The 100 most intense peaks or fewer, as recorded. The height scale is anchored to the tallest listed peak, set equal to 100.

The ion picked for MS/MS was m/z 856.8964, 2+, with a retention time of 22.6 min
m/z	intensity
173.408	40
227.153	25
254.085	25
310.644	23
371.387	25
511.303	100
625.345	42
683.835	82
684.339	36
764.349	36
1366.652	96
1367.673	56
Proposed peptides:
* SVC[Carbamidomethyl]PQC[Carbamidomethyl]QEVNPPAAR 60%
Observed mass: 1711.778 Da
Fragment ions:
ion	m/z
y5	511.303
y6	625.345
y12	1366.652
y12(2+)	683.835
y12(2+) 13C	684.339

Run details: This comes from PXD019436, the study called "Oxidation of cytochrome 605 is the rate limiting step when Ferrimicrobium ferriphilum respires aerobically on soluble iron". The sample originates from Ferrimicrobium acidiphilum DSM 19497. Sample details: strain: DSM 19497; material: cells. The digest was prepared with trypsin. Instrument: Orbitrap Fusion (fragmentation by HCD).